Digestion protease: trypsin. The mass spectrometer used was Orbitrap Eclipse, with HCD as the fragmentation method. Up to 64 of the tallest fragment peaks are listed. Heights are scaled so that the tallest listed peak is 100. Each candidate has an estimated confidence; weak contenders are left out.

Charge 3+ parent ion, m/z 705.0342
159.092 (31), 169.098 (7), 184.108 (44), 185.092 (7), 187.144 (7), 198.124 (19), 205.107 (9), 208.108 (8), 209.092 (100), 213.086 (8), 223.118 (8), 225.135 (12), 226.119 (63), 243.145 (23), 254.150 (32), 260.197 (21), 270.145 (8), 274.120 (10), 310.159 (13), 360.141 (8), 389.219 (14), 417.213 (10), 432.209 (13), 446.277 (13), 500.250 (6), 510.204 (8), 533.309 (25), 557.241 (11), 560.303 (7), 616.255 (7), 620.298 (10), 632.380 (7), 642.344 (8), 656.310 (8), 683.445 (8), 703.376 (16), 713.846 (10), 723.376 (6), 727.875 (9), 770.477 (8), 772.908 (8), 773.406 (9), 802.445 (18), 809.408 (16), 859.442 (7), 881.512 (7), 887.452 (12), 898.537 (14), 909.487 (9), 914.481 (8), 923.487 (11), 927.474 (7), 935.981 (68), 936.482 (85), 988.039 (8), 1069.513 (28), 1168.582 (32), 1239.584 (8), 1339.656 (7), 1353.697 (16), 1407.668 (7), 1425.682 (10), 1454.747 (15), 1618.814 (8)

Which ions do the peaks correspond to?
260.197 y2, 446.277 y3, 533.309 y4, 632.380 y5, 909.487 y7, 1069.513 y8, 1168.582 y9, 1353.697 y10, 1454.747 y11, 727.875 y11++, 809.408 y12++, 887.452 y14++, 935.981 y15++, 243.145 b2, 389.219 y6-H2O++, 927.474 y15-NH3++, 225.135 b2-H2O, 226.119 b2-NH3, 254.150 PGV internal, 417.213 PGVY internal, 703.376 PGVYTK[Carbamidomethyl] internal, 159.092 imm. W, 936.482 y15++ 13C

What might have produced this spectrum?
{"NKPGVYTK[Carbamidomethyl]VC[Carbamidomethyl]NYVSWIK": 0.90}